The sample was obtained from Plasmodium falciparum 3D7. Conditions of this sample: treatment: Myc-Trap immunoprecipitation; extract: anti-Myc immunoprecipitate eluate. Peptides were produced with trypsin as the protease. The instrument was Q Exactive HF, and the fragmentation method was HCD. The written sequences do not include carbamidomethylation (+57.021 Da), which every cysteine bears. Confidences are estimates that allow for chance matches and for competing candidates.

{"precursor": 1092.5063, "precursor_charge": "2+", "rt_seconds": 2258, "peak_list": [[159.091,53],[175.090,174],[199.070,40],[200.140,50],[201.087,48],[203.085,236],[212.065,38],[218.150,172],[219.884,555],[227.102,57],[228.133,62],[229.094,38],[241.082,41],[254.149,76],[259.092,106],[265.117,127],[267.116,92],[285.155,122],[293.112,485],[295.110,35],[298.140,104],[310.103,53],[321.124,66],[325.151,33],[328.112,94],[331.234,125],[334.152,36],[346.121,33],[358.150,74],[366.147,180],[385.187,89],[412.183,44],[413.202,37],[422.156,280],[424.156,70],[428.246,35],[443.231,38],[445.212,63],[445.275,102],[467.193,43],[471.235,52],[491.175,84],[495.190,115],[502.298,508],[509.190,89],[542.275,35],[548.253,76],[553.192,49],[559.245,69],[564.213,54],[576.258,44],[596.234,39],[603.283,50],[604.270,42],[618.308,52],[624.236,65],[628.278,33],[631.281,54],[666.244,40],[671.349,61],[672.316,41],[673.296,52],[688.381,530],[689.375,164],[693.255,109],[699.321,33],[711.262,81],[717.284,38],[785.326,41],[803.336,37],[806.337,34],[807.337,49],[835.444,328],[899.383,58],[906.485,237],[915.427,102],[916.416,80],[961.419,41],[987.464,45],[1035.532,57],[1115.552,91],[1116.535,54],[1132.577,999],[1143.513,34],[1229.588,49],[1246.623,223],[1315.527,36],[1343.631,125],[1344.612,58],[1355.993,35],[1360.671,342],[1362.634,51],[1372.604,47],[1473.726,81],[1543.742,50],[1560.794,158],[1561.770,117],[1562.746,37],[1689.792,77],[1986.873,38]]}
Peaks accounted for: 218.150 y(2) +AK, 331.234 y(3) +L, 445.275 y(4) +N, 502.298 y(5) +G, 688.381 y(6) +W, 835.444 y(7) +F, 906.485 y(8) +A, 1035.532 y(9) +E, 1132.577 y(10) +P, 1246.623 y(11) +N, 1360.671 y(12) +N, 1473.726 y(13) +I, 1560.794 y(14) +S, 1689.792 y(15) +E, 203.085 b(2) +AM, 366.147 b(3) +Y, 495.190 b(4) +E, 624.236 b(5) +E, 711.262 b(6) +S, 200.140 y(2)-18, 428.246 y(4)-17, 671.349 y(6)-17, 1115.552 y(10)-17, 1229.588 y(11)-17, 1343.631 y(12)-17, 672.316 y(12)-17^2, 1543.742 y(14)-17, 693.255 b(6)-18, 806.337 b(7)-18, 175.090 a(2), 467.193 a(4), 596.234 a(5), 201.087 int(EA), 227.102 int(PE), 228.133 int(IN), 229.094 int(NN), 241.082 int(EE-18), 259.092 int(EE), 265.117 int(YE-28), 267.116 int(MY-28), 285.155 int(GNL), 293.112 int(YE), 295.110 int(MY), 298.140 int(PEA), 358.150 int(WGN), 412.183 int(NPEA), 422.156 int(YEE), 424.156 int(MYE), 471.235 int(WGNL), 509.190 int(YEES), 553.192 int(MYEE), 159.091 Imm-W
Peptide call: AMYEESINNPEAFWGNLAK (very strong, 99%)
Molecular formula: C98H142N24O31S
Intensity explained: 71%
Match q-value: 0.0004
Source protein: acetate--CoA ligase (PF3D7_0627800, C6KTB4)
Location: 61-79
Order taken from the database: A1-M2, A18-K19